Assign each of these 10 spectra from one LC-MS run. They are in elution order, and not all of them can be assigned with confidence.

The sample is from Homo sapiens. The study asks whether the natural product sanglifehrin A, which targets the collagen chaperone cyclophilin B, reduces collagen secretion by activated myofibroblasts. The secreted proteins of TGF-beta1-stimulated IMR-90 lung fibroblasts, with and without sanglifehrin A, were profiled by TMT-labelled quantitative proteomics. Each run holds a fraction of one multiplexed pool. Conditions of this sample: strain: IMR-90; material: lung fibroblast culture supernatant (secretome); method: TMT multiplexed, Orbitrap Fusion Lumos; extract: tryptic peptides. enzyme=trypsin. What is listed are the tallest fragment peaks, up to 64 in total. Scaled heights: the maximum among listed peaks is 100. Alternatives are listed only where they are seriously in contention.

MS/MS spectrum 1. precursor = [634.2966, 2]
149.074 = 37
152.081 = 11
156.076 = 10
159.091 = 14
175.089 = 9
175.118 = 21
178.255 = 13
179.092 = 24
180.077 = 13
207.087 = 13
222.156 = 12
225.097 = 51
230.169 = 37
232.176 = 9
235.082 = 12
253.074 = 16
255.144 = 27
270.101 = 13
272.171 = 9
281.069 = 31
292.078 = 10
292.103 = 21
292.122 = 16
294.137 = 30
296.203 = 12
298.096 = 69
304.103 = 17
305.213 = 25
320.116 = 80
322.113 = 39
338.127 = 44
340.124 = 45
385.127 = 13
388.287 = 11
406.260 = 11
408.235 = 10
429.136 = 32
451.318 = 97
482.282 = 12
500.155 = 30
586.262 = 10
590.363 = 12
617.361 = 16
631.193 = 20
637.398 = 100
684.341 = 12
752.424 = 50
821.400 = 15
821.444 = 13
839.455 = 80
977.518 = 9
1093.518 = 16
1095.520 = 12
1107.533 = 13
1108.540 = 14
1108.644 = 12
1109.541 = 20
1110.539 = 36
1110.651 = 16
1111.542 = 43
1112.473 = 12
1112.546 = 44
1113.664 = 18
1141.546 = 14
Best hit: MC[Carbamidomethyl]HSDWK[TMTpro], probability 0.95
Molecular formula: C48[13C]7H83N13[15N]2O15S2; Precursor error: -1.9 ppm; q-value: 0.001; Protein: Collagen alpha-1(I) chain (COL1A1, P02452)
Labelled peaks: 159.091 [imm(W)]; 292.078 [b2]; 305.213 [cleaved tag]; 322.113 [internal HSD-H2O]; 340.124 [internal HSD]; 385.127 [internal C[Carbamidomethyl]HS]; 429.136 [b3]; 451.318 [y1]; 500.155 [internal C[Carbamidomethyl]HSD]; 631.193 [b5]; 637.398 [y2]; 752.424 [y3]; 821.444 [y4-H2O]; 839.455 [y4]

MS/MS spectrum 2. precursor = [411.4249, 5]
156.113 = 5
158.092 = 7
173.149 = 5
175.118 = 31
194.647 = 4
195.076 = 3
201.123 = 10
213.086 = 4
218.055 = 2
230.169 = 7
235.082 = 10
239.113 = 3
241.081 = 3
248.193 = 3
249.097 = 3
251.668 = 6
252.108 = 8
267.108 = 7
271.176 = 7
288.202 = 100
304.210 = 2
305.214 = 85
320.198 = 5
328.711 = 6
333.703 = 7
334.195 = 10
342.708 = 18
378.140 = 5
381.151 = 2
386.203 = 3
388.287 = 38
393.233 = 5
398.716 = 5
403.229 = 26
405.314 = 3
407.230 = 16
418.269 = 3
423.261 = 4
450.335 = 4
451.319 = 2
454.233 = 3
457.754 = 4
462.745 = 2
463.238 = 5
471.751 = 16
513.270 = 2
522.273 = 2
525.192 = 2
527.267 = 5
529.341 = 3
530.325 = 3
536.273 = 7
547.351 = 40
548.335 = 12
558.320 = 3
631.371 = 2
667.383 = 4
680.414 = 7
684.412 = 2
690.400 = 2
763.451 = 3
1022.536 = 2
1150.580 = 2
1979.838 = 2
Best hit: [TMTpro]-KNHEEEM[Oxidation]K[TMTpro]DLR, probability 0.80; else K[TMTpro]NHEEEM[Oxidation]K[TMTpro]DLR, probability 0.15
Protein: Keratin, type I cytoskeletal 10 (KRT10, P13645)
Labelled peaks (top candidate): 158.092 [y1-NH3]; 175.118 [y1]; 239.113 [internal HE-CO]; 249.097 [internal HE-H2O]; 252.108 [internal NH]; 267.108 [internal HE]; 271.176 [y2-NH3]; 288.202 [y2]; 305.214 [cleaved tag]; 333.703 [b3-H2O^2+]; 334.195 [b3-NH3^2+]; 342.708 [b3^2+]; 381.151 [internal NHE]; 386.203 [y3-NH3]; 398.716 [b4-NH3^2+]; 403.229 [y3]; 405.314 [a1]; 407.230 [b4^2+]; 418.269 [y4^2+]; 462.745 [b5-H2O^2+]; 463.238 [b5-NH3^2+]; 471.751 [b5^2+]; 525.192 [internal HEEE]; 527.267 [b6-H2O^2+]; 529.341 [b2-H2O]; 530.325 [b2-NH3]; 536.273 [b6^2+]; 547.351 [b2]; 548.335 [internal K[TMTpro]D]; 667.383 [b3-NH3]; 684.412 [b3]

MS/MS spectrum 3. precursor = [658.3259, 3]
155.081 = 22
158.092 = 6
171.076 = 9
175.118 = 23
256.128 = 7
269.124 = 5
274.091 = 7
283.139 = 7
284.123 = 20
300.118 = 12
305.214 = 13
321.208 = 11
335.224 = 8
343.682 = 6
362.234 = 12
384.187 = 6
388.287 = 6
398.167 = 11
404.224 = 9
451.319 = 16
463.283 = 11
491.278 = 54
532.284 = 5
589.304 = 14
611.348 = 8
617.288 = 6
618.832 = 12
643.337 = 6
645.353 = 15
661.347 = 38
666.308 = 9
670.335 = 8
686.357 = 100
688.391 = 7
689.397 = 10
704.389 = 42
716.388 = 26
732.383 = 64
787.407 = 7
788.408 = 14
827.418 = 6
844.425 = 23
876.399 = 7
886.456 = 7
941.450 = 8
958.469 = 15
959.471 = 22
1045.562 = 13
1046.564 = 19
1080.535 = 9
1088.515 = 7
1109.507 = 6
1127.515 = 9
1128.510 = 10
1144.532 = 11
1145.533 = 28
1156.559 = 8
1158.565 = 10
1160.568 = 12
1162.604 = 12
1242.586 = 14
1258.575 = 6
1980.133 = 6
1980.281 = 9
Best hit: [TMTpro]-GEP[Oxidation]GAPGENGTPGQTGAR, probability 0.65; else [TMTpro]-GEPGAP[Oxidation]GENGTPGQTGAR, probability 0.10; else something else, probability 0.25
Labelled peaks (top candidate): 155.081 [internal PG]; 158.092 [y1-NH3]; 171.076 [internal P[Oxidation]G]; 175.118 [y1]; 256.128 [internal GTP]; 283.139 [internal PGQ]; 284.123 [internal PGE]; 300.118 [internal EP[Oxidation]G]; 305.214 [cleaved tag]; 343.682 [y7^2+]; 362.234 [b1]; 384.187 [internal TPGQ]; 398.167 [internal PGEN]; 404.224 [y4]; 463.283 [a2]; 491.278 [b2]; 532.284 [y5]; 589.304 [y6]; 643.337 [b4-H2O]; 661.347 [b4]; 686.357 [y7]; 704.389 [a5]; 732.383 [b5]; 787.407 [y8]; 844.425 [y9]; 886.456 [b7]; 941.450 [y10-NH3]; 958.469 [y10]; 1127.515 [y12-NH3]; 1128.510 [y12-NH3 M+1]; 1144.532 [y12]

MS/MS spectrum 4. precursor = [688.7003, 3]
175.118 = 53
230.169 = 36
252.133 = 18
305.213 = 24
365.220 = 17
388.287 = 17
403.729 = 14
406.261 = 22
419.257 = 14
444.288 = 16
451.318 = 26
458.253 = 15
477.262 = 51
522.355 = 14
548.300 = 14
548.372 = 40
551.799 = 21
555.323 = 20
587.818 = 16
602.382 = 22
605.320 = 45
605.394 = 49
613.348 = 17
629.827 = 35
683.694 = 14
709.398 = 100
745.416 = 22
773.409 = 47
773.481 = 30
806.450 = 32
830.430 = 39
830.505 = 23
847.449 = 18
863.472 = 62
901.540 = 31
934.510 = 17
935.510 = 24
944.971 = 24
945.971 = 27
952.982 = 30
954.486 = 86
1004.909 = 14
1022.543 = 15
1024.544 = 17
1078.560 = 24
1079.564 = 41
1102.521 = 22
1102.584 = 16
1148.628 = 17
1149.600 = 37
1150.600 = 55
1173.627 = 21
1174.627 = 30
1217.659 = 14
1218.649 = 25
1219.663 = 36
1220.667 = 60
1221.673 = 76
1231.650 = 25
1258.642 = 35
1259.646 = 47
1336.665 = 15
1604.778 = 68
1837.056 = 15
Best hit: [TMTpro]-RGPNGEAGSAGPPGPP[Oxidation]GLR, probability 0.65; else something else, probability 0.35
Labelled peaks: 175.118 [y1]; 252.133 [internal GPP]; 305.213 [cleaved tag]; 365.220 [b4^2+]; 403.729 [y8^2+]; 458.253 [b6^2+]; 555.323 [y5]; 629.827 [b11^2+]; 709.398 [y7]; 806.450 [y8]; 863.472 [y9]; 934.510 [y10]; 1078.560 [y12]; 1149.600 [y13]; 1258.642 [b11]; 1259.646 [b11 M+1]

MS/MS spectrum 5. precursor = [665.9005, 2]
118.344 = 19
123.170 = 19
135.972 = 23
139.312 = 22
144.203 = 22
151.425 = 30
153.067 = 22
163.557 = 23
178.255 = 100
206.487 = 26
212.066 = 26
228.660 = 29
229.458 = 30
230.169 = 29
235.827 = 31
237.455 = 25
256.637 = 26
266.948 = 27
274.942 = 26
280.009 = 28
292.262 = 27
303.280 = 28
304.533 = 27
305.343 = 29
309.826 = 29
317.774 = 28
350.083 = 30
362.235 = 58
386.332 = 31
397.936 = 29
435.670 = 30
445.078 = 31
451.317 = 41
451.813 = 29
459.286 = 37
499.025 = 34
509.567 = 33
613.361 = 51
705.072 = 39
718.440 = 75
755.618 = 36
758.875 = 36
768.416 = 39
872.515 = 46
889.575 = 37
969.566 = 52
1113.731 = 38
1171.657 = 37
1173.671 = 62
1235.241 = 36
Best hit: [TMTpro]-GPPGPP[Oxidation]GK[TMTpro], probability 0.55; else something else, probability 0.45
Labelled peaks: 362.235 [b1]; 451.317 [y1]; 459.286 [b2]; 613.361 [b4]; 718.440 [y4]; 872.515 [y6]; 969.566 [y7]

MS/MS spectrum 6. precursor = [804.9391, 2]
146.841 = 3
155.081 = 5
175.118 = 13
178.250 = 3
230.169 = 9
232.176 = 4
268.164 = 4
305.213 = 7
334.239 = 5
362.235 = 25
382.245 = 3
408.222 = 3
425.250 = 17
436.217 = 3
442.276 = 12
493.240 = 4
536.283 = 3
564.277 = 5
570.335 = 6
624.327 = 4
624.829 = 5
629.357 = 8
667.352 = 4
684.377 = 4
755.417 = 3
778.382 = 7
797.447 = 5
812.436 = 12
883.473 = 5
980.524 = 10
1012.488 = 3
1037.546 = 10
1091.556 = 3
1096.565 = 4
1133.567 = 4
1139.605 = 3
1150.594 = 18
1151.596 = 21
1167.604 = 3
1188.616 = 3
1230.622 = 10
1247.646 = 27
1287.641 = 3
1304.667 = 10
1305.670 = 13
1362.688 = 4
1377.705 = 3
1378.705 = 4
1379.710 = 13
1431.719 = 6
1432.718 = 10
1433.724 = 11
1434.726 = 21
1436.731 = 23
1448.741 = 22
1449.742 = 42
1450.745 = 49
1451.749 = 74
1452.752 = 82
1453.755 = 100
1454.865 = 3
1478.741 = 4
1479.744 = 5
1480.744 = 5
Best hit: [TMTpro]-GPP[Oxidation]GPAGANGAPGLR, probability 0.75; else something else, probability 0.25
Labelled peaks: 175.118 [y1]; 268.164 [internal PGL]; 305.213 [cleaved tag]; 334.239 [a1]; 362.235 [b1]; 425.250 [y4-NH3]; 436.217 [internal PP[Oxidation]GPA]; 442.276 [y4]; 493.240 [internal PP[Oxidation]GPAG]; 570.335 [y6]; 624.327 [y14^2+]; 624.829 [y14^2+ M+1]; 629.357 [b4]; 667.352 [y7-NH3]; 684.377 [y7]; 755.417 [y8]; 797.447 [b6]; 812.436 [y9]; 883.473 [y10]; 980.524 [y11]; 1037.546 [y12]; 1096.565 [b10]; 1133.567 [y13-NH3]; 1139.605 [a11]; 1150.594 [y13]; 1151.596 [y13 M+1]; 1167.604 [b11]; 1230.622 [y14-NH3]; 1247.646 [y14]

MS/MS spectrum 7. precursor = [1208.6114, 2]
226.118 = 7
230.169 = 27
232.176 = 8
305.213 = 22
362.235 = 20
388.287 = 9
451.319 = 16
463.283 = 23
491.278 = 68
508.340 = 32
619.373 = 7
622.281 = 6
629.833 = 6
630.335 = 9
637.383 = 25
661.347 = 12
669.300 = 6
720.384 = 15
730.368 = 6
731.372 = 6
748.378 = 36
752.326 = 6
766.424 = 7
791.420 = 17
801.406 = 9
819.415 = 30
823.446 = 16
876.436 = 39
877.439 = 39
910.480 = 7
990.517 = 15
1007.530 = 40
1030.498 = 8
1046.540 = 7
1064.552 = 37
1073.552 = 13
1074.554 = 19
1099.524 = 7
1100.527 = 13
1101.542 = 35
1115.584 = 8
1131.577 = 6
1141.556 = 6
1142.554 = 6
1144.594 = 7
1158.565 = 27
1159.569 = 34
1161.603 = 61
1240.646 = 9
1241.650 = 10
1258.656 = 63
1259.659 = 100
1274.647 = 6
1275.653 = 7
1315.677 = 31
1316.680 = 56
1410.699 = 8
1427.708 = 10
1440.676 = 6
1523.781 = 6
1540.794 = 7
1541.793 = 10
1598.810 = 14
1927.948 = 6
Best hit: [TMTpro]-GEP[Oxidation]GSAGPQGPPGPSGEEGK[TMTpro], probability 0.75; else something else, probability 0.25
Labelled peaks: 226.118 [internal PQ]; 305.213 [cleaved tag]; 362.235 [b1]; 451.319 [y1]; 463.283 [a2]; 491.278 [b2]; 508.340 [y2]; 619.373 [y3-H2O]; 629.833 [y10^2+]; 630.335 [y10^2+ M+1]; 637.383 [y3]; 661.347 [b4]; 720.384 [a5]; 730.368 [b5-H2O]; 748.378 [b5]; 766.424 [y4]; 791.420 [a6]; 801.406 [b6-H2O]; 819.415 [b6]; 823.446 [y5]; 876.436 [b7]; 877.439 [b7 M+1]; 910.480 [y6]; 1007.530 [y7]; 1046.540 [y8-H2O]; 1064.552 [y8]; 1073.552 [a9]; 1101.542 [b9]; 1158.565 [b10]; 1159.569 [b10 M+1]; 1161.603 [y9]; 1240.646 [y10-H2O]; 1241.650 [y10-H2O M+1]; 1258.656 [y10]; 1315.677 [y11]; 1540.794 [y13]; 1541.793 [y13 M+1]

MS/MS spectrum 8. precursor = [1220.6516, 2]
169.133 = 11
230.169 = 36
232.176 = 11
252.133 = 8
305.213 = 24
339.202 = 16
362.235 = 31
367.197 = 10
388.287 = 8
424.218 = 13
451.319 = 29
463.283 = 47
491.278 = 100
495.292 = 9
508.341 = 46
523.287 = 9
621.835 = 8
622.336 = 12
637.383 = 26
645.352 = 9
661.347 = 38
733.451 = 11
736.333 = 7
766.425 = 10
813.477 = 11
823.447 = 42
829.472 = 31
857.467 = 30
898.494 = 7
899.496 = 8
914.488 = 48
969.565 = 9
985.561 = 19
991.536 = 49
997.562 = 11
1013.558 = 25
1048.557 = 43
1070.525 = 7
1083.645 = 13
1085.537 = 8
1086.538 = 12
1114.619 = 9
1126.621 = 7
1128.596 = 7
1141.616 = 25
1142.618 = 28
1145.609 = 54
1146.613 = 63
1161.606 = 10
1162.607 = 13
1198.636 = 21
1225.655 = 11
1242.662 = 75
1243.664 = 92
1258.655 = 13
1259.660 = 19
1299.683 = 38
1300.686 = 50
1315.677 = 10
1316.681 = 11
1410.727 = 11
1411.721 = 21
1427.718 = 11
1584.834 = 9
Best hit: [TMTpro]-GEP[Oxidation]GPVGVQGPPGPAGEEGK[TMTpro], probability 0.75; else something else, probability 0.25
Labelled peaks: 252.133 [internal GPP]; 305.213 [cleaved tag]; 362.235 [b1]; 367.197 [internal P[Oxidation]GPV]; 424.218 [internal P[Oxidation]GPVG]; 451.319 [y1]; 463.283 [a2]; 491.278 [b2]; 508.341 [y2]; 523.287 [internal P[Oxidation]GPVGV]; 621.835 [y10^2+]; 622.336 [y10^2+ M+1]; 637.383 [y3]; 661.347 [b4]; 766.425 [y4]; 823.447 [y5]; 829.472 [a6]; 857.467 [b6]; 914.488 [b7]; 985.561 [a8]; 991.536 [y7]; 1013.558 [b8]; 1048.557 [y8]; 1141.616 [b9]; 1142.618 [b9 M+1]; 1145.609 [y9]; 1146.613 [y9 M+1]; 1198.636 [b10]; 1242.662 [y10]; 1243.664 [y10 M+1]; 1299.683 [y11]; 1300.686 [y11 M+1]; 1410.727 [y12-NH3]

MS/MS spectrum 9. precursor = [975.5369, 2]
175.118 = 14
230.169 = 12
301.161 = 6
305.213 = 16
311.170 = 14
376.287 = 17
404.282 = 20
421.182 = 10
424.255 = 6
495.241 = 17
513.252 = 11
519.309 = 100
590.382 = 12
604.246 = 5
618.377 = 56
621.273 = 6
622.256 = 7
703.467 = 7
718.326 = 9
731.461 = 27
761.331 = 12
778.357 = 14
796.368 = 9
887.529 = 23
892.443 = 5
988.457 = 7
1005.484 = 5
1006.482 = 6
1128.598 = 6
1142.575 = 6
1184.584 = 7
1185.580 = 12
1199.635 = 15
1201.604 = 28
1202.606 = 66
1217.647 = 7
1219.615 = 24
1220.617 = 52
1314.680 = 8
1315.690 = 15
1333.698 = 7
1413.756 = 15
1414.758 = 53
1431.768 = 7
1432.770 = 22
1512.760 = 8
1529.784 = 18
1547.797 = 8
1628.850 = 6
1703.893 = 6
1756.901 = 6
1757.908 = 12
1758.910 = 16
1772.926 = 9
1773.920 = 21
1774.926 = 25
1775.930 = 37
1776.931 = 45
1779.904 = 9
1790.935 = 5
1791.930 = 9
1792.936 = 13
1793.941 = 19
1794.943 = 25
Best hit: [TMTpro]-VDVIPVNLPGEH[Oxidation]GQR, probability 0.55; else [TMTpro]-VDVIPVNLP[Oxidation]GEHGQR, probability 0.10; else something else, probability 0.35
Labelled peaks (top candidate): 175.118 [y1]; 305.213 [cleaved tag]; 311.170 [internal PVN]; 376.287 [a1]; 404.282 [b1]; 424.255 [internal IPVN]; 495.241 [y4-H2O]; 513.252 [y4]; 519.309 [b2]; 590.382 [a3]; 618.377 [b3]; 622.256 [internal PGEH[Oxidation]GQ]; 703.467 [a4]; 731.461 [b4]; 778.357 [y7-H2O]; 796.368 [y7]; 1005.484 [y9-H2O]; 1006.482 [y9-H2O M+1]; 1201.604 [y11-H2O]; 1219.615 [y11]; 1314.680 [y12-H2O]; 1413.756 [y13-H2O]; 1431.768 [y13]

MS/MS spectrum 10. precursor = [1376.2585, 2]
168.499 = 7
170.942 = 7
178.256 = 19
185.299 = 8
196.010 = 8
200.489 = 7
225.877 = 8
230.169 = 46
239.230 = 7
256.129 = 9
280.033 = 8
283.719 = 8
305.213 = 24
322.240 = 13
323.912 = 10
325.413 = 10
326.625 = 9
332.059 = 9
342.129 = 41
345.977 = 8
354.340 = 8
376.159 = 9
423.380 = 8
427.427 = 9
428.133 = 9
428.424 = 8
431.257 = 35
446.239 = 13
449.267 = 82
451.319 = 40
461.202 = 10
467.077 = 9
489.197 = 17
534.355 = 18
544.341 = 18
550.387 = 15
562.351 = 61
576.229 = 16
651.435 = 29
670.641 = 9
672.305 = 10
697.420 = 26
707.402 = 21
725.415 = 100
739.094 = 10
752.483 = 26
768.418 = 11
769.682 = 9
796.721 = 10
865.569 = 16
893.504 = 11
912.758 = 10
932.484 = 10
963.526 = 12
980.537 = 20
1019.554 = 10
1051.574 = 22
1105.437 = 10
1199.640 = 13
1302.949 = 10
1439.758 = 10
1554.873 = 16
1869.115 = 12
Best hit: no reliable match